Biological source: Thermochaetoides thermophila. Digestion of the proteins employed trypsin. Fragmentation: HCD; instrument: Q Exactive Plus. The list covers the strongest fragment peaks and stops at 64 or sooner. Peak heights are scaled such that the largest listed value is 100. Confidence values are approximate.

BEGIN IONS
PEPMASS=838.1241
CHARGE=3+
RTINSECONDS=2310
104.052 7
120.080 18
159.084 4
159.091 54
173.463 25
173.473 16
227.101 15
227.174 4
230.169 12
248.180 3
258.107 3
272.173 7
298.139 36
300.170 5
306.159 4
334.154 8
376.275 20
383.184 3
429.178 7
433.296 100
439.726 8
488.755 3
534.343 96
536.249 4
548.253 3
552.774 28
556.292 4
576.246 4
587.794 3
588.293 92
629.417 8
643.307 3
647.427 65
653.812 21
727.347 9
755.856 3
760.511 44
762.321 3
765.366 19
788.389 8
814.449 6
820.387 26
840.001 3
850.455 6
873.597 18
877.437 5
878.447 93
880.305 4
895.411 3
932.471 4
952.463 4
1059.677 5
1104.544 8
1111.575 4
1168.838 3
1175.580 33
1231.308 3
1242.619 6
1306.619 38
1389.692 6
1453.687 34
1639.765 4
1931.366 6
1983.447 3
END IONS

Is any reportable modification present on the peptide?
Yes. Modification list: a TMT 6/10/11-plex tag on the N-terminus, oxidation on M5 and a TMT 6/10/11-plex tag on K18.

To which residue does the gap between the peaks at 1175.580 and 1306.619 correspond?
Gap of 131.039 observed, consistent with residue mass 131.040 for methionine (M).

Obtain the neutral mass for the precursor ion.
Using (m/z − 1.00728) × 3, the mass is 2511.350 Da.

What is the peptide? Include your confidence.
1. (tmt)-TGTEM(ox)LPEAMFWLLLTGK(tmt): confident, 99%

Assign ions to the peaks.
y1 (376.275); y2 (433.296); y3 (534.343); y4 (647.427); y5 (760.511); y6 (873.597); y7 (1059.677); b5 (765.366); b6 (878.447); b8 (1104.544); b9 (1175.580); b10 (1306.619); b11 (1453.687); b12 (1639.765); y4-H2O (629.417); b6-CH4SO (814.449); b9-CH4SO (1111.575); b10-CH4SO (1242.619); b11-CH4SO (1389.692); a6 (850.455); internal PE (227.101); internal LL (227.174); internal WL-CO (272.173); internal PEA (298.139); internal WL (300.170); internal FW-CO (306.159); internal FW (334.154); internal PEAM (429.178); internal PEAMF (576.246); internal PEAMFW (762.321); M immonium (104.052); F immonium (120.080); W immonium (159.091); intact tag (230.169)

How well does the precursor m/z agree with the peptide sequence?
m/z calculated: 838.1247. Resulting error: -0.7 ppm.